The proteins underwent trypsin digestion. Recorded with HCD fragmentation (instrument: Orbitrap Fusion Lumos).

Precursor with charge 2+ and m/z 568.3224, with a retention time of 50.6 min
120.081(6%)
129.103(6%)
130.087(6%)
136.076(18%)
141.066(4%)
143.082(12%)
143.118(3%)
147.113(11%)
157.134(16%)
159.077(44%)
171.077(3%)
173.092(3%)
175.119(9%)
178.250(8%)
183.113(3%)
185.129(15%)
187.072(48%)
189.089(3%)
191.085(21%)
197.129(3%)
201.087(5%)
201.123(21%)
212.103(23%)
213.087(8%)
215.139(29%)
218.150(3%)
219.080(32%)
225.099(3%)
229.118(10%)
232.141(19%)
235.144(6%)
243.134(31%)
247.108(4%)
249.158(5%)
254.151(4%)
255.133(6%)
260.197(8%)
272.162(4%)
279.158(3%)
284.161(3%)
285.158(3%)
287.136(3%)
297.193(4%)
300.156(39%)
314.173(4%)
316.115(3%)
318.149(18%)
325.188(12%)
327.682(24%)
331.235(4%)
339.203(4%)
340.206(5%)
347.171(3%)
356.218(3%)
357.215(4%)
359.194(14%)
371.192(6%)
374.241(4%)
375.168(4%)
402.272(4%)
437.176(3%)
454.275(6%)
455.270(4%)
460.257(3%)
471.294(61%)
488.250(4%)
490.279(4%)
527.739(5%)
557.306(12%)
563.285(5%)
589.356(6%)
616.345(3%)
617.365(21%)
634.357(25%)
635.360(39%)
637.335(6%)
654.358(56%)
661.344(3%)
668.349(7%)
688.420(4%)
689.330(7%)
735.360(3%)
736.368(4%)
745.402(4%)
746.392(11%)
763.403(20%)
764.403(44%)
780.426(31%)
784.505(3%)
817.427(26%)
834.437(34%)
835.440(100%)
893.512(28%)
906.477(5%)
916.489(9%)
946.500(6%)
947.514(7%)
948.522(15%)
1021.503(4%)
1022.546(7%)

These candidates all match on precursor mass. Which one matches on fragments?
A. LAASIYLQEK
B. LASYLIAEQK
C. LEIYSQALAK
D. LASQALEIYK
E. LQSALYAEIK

The peptide is LEIYSQALAK (C). The matched b and y ions number 3 for A, 4 for B, 10 for C, 4 for D and 3 for E.

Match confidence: firm, 99%
Explained peaks: [(129.103, "y1-H2O"), (130.087, "y1-NH3"), (136.076, "immonium Y"), (147.113, "y1"), (201.123, "y2-NH3"), (215.139, "a2"), (218.150, "y2"), (243.134, "b2"), (331.235, "y3"), (356.218, "b3"), (402.272, "y4"), (617.365, "y6"), (763.403, "y7-NH3"), (780.426, "y7"), (893.512, "y8"), (1022.546, "y9")]
Probably mixed in: DALAEYPNIK [z=2] - b2 187.072, y2 260.197, b3 300.156, b4 371.192, y3 374.241, y4 471.294, y5 634.357, y7 834.437